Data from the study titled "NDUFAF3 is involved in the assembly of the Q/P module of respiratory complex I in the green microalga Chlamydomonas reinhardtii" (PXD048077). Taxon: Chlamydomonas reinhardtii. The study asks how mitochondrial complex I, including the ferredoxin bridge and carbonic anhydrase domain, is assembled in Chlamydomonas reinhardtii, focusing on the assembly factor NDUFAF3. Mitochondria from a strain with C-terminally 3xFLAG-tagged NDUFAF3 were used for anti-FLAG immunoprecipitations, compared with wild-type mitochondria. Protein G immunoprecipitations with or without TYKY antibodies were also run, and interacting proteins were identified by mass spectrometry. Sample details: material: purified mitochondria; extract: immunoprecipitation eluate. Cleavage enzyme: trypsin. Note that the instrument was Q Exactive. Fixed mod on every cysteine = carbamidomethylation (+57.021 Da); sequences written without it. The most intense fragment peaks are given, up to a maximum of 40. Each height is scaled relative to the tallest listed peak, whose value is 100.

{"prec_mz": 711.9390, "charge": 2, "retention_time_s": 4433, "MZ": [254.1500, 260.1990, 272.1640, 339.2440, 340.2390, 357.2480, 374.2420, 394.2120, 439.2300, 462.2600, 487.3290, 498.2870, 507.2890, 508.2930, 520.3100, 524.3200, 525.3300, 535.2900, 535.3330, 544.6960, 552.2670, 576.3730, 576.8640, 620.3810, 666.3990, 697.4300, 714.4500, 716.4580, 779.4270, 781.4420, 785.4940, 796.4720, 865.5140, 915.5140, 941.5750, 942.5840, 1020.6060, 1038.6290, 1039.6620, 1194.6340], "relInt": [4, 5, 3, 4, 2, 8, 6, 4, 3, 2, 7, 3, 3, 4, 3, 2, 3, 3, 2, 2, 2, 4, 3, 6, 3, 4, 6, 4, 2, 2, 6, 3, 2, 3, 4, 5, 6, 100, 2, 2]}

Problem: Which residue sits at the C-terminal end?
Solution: Lysine, K.

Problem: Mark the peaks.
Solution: 260.1990 [y2 +LK] | 374.2420 [y3 +N] | 487.3290 [y4 +L] | 714.4500 [y6 +NL] | 785.4940 [y7 +A] | 941.5750 [y9 +GV] | 1038.6290 [y10 +P] | 576.3730 [y11++ +I] | 272.1640 [b3 +LGT] | 697.4300 [y6-NH3] | 254.1500 [b3-H2O] | 620.3810 [b7-H2O] | 439.2300 [internal PGVAN]

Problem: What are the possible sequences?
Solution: LGTIPGVANLLNLK
Certainty: high, 99%

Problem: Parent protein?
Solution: Tim44-like domain-containing protein (CHLRE_16g660800v5, A0A2K3CTI6), residues 188 to 201.

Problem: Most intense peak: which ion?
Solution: At m/z 1038.6290 the ion is y10, which denotes the last 10 residues (PGVANLLNLK), charge 1+.

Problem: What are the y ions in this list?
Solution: y2, y3, y4, y6, y7, y9, y10 and y11.

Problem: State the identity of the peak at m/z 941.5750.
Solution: mz=941.5750; ion=y9; description=the last 9 residues (GVANLLNLK), charge 1+